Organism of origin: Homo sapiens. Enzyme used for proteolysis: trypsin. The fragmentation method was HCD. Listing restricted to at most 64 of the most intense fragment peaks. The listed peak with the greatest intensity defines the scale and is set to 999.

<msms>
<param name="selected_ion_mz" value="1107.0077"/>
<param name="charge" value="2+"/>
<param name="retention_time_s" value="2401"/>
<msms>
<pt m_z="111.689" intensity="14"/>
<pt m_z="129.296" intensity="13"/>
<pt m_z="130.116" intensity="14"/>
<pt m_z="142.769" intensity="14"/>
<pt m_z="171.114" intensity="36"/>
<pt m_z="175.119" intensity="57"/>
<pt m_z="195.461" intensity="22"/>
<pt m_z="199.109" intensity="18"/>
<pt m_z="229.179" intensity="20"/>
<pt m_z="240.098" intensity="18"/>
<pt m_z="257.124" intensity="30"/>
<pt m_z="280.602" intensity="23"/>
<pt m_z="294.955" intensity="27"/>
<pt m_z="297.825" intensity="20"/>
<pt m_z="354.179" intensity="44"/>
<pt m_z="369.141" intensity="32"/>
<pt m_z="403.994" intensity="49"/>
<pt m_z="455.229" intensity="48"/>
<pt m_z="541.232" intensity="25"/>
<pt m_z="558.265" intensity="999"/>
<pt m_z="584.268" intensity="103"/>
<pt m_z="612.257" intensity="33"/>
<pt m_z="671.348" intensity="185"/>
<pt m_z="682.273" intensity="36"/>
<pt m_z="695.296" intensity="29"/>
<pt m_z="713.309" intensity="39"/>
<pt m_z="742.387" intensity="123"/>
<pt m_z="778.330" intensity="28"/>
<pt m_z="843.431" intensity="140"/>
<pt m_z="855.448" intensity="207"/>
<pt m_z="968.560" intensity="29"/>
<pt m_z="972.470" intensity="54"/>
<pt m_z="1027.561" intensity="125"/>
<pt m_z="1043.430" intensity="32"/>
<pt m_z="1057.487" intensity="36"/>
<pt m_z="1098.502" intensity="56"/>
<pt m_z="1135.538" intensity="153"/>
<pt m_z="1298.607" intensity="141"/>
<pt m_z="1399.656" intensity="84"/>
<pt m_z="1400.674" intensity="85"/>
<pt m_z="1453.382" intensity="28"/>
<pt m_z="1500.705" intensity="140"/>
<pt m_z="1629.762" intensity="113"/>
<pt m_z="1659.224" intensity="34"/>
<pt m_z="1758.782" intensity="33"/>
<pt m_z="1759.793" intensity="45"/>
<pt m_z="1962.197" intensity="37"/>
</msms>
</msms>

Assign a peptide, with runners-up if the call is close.
TPQQEETTYYQ(deam)TALPGNDR, probability 99%

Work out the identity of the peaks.
y(1) 175.119, y(5) 558.265, y(6) 671.348, y(7) 742.387, y(8) 843.431, y(9) 972.470, y(10) 1135.538, y(11) 1298.607, y(12) 1399.656, y(13) 1500.705, y(14) 1629.762, y(15) 1758.782, b(2) 199.109, b(4) 455.229, b(5) 584.268, b(6) 713.309, y(5)-NH3 541.232, b(6)-H2O 695.296, a(2) 171.114, p-NH3++ 1098.502, internal QQ 257.124, internal PQQ 354.179, y(15) 13C 1759.793

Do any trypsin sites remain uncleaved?
The peptide contains none.

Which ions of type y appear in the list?
y1, y5, y6, y7, y8, y9, y10, y11, y12, y13, y14 and y15.

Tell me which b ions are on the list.
b2, b4, b5 and b6.

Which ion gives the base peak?
m/z: 558.265 | Ion: y(5) | Description: the last 5 residues (PGNDR), charge 1+